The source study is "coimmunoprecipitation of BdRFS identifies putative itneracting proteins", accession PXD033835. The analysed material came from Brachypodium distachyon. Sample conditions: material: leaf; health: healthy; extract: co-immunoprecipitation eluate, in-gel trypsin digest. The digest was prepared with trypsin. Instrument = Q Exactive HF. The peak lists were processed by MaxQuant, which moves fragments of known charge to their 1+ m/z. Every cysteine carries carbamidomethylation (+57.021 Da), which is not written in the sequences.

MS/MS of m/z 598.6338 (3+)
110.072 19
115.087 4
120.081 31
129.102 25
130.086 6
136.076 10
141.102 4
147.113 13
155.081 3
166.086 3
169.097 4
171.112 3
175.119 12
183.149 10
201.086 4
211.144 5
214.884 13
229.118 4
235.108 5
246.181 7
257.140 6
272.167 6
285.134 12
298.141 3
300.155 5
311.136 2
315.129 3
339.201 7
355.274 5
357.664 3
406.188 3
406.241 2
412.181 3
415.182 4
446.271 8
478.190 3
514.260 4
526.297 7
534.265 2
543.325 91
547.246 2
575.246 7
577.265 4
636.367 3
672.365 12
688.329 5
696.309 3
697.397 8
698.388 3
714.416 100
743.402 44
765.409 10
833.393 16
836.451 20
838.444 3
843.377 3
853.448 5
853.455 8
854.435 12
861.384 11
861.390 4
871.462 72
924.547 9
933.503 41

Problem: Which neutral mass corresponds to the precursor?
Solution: Subtract 1.00728 from the m/z and multiply the result by 3: 1792.880 Da.

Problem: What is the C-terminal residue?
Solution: Lysine, i.e. K.

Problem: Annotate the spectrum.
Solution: y1 +K = 147.113, y2 +V = 246.181, y5 +NYI = 636.367, y6 +E = 765.409, y7 +A = 836.451, y8 +P = 933.503, b2 +HF = 285.134, b6(2+) = 357.664, b7 +F = 861.390, y1-H2O = 129.102, y1-NH3 = 130.086, b6-H2O = 696.309, b7-H2O = 843.377, a2 = 257.140, a7 = 833.393, int PAE = 298.141, int AEN = 315.129, int PAEN = 412.181, int AENY = 478.190, int PAENY = 575.246, int PAENYI = 688.329, immonium H = 110.072, immonium F = 120.081, immonium Y = 136.076

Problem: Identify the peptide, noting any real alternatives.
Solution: HFKGEDFPAENYIVK
Conf.: 99%
Also possible: none

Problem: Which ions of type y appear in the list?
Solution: y1, y2, y5, y6, y7 and y8.

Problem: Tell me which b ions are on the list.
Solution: b2, b6 and b7.

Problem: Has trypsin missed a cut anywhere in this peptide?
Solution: n = 1; after K3.

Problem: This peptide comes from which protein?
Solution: Formate dehydrogenase, mitochondrial (LOC100830190, I1GYL4), residues 354 to 368.